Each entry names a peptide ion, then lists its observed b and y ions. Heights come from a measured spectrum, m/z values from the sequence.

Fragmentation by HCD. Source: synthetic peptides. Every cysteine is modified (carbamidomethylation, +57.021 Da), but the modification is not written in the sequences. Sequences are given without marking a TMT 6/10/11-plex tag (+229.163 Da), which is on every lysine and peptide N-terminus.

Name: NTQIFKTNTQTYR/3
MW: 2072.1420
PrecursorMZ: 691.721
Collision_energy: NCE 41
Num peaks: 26
175.1190 929 y1
338.1823 200 y2
344.2131 639 b1
439.2299 120 y3
445.2608 400 b2
567.2885 150 y4
573.3194 999 b3
595.8685 400 b6²⁺
620.8460 110 y8²⁺
646.3923 180 b7²⁺
668.3362 150 y5
686.4034 599 b4
694.3802 200 y9²⁺
703.4138 260 b8²⁺
750.9222 110 y10²⁺
753.9377 180 b9²⁺
782.3792 180 y6
814.9515 80 y11²⁺
817.9670 150 b10²⁺
833.4719 200 b5
865.4753 130 y12²⁺
868.4908 40 b11²⁺
883.4268 300 y7
950.0225 190 b12²⁺
1240.6847 70 y8
1387.7532 70 y9

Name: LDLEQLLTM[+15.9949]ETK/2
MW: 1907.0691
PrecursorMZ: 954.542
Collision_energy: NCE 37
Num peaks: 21
343.2543 270 b1
376.2757 390 y1
458.2812 999 b2
477.3234 410 y2
484.2702 10 y6²⁺
571.3653 260 b3
606.3660 200 y3
700.4079 519 b4
753.4014 40 y4
828.4664 699 b5
854.4491 70 y5
941.5505 579 b6
967.5331 60 y6
1054.6345 310 b7
1080.6172 20 y7
1155.6823 120 b8
1208.6758 30 y8
1337.7184 10 y9
1431.7603 10 b10
1450.8025 20 y10
1565.8293 10 y11

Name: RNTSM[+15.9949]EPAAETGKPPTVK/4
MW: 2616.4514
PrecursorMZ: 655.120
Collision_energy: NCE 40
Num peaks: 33
193.6393 40 b1²⁺
250.6608 30 b2²⁺
301.1846 70 b3²⁺
337.2259 100 y4²⁺
344.7006 60 b4²⁺
376.2757 370 y1
385.7523 290 y5²⁺
386.2713 100 b1
418.2183 60 b5²⁺
475.3441 130 y2
482.7396 120 b6²⁺
531.2660 110 b7²⁺
552.0029 30 y12³⁺
564.3813 50 y6²⁺
566.7845 90 b8²⁺
576.3918 140 y3
592.8920 130 y7²⁺
601.3619 40 b3
602.3031 60 b9²⁺
616.6610 70 b13³⁺
643.4158 240 y8²⁺
649.0120 30 b14³⁺
666.8244 40 b10²⁺
673.4446 380 y4
707.9371 160 y9²⁺
743.4557 240 y10²⁺
770.4974 999 y5
778.9742 140 y11²⁺
827.5006 260 y12²⁺
892.0219 30 y13²⁺
924.4879 30 b13²⁺
964.4719 50 b6
1127.7552 20 y6

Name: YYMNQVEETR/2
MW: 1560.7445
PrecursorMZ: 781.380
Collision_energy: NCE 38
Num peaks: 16
175.1190 569 y1
276.1666 999 y2
393.2336 619 b1
405.2092 270 y3
534.2518 80 y4
556.2969 779 b2
633.3203 80 y5
687.3373 390 b3
801.3802 410 b4
875.4218 130 y7
929.4388 480 b5
1006.4622 220 y8
1028.5073 180 b6
1157.5498 160 b7
1169.5255 280 y9
1286.5924 80 b8